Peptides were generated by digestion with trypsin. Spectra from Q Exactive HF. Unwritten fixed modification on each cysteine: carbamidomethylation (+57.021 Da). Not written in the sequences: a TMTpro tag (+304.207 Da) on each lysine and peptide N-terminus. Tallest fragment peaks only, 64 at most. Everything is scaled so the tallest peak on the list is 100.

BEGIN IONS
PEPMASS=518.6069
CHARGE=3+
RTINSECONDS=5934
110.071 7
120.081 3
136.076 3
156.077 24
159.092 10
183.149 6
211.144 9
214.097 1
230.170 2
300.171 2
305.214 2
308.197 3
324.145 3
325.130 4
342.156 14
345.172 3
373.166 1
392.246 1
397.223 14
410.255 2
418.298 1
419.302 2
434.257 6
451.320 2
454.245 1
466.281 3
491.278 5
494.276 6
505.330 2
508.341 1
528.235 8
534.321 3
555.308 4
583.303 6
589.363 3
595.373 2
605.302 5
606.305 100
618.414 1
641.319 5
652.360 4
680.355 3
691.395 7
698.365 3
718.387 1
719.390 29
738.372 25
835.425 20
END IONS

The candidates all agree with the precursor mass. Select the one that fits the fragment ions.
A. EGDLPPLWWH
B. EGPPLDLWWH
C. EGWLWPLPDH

Which one? A, EGDLPPLWWH.

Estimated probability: 99%
Ions assigned: 110.07 imm. H; 156.08 y1+; 159.09 imm. W; 183.15 int(LP-CO); 211.14 int(LP); 300.17 int(LW); 305.21 intact tag; 308.20 int(LPP); 324.15 y2-H2O+; 342.16 y2+; 345.17 int(WW-CO); 373.17 int(WW); 397.22 int(PLW); 434.26 b1+; 491.28 b2+; 494.28 int(PPLW); 528.24 y3+; 583.30 int(PLWW); 606.31 b3+; 641.32 y4+; 680.36 int(PPLWW); 691.40 a4+; 719.39 b4+; 738.37 y5+; 835.43 y6+